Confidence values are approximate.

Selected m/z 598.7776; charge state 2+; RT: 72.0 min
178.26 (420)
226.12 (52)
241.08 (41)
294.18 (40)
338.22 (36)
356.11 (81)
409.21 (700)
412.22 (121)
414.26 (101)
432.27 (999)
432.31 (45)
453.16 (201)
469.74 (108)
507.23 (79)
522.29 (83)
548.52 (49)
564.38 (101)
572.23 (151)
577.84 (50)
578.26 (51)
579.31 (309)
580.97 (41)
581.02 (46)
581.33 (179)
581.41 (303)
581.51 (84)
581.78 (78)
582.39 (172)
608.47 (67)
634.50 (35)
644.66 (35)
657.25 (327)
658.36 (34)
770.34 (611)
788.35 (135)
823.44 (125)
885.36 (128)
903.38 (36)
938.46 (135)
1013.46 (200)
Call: EEDPFGLDKF, probability 99%
Chemical formula: C55H77N11O19
Theoretical neutral mass: 1195.5397 Da
Mass error: +0.8 ppm
Share of listed intensity explained: 53%
Bond coverage: 6 of 9
Source protein: SNW domain-containing protein 1 (SNW1, Q13573)
Position in protein: 495-504
Taxon: Homo sapiens
Peak labels: 294.18 y2 | 409.21 y3 | 522.29 y4 | 579.31 y5 | 823.44 y7 | 412.22 y7^2 | 938.46 y8 | 469.74 y8^2 | 788.35 b7 | 903.38 b8 | 241.08 b2-H2O | 356.11 b3-H2O | 453.16 b4-H2O | 657.25 b6-H2O | 770.34 b7-H2O | 885.36 b8-H2O | 1013.46 b9-H2O | 507.23 b9-H2O^2 | 658.36 int(PFGLDK)

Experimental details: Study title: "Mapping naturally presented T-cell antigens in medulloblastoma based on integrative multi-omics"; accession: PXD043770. The origin of the sample is Homo sapiens. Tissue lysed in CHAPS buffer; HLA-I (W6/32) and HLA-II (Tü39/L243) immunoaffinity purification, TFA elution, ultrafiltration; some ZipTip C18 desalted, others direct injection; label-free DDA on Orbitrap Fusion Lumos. Sample details: material: brain tumor tissue; clinical group: medulloblastoma; extract: HLA class I immunoprecipitation (W6/32). Protease treatment was omitted before the peptides were measured. The measurements used Orbitrap Fusion Lumos as the mass spectrometer and CID for fragmentation.